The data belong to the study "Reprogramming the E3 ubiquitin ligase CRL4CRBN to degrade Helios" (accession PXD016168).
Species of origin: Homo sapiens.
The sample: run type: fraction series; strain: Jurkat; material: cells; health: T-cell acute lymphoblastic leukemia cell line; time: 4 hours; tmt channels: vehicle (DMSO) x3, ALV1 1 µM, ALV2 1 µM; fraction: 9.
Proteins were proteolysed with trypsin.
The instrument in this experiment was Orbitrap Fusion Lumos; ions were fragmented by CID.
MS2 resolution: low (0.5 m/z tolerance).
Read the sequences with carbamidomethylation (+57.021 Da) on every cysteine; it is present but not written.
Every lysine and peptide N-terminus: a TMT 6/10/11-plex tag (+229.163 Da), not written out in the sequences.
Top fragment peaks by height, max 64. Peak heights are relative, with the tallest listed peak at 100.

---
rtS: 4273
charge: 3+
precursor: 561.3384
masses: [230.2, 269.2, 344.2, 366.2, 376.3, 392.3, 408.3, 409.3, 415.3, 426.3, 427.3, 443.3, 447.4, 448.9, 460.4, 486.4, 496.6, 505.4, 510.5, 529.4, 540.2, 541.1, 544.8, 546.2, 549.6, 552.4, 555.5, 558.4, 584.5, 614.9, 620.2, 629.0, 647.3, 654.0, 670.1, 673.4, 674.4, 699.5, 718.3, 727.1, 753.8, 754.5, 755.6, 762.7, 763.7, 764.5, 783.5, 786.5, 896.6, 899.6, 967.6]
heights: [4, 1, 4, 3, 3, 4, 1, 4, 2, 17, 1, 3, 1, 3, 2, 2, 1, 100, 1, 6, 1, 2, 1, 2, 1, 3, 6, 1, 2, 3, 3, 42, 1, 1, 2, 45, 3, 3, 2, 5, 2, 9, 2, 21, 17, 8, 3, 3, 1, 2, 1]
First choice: NVDDILKPPGR
How sure: confident
Modifications: only the fixed ones; Precursor mass error: +0.3 ppm; Backbone bonds with an ion: 7 of 10; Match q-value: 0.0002; Taxon: Homo sapiens; Neutral mass: 1680.993 Da
Annotated peaks: 344.2 -> b1 | 392.3 -> y5++ | 409.3 -> y4-NH3 | 426.3 -> y4 | 427.3 -> y4 M+1 | 443.3 -> b2 | 448.9 -> y6++ | 505.4 -> y7++ | 629.0 -> b7++ | 670.1 -> y10++ | 673.4 -> b4 | 674.4 -> b4 M+1 | 754.5 -> b10++ | 783.5 -> y5 | 786.5 -> b5 | 896.6 -> y6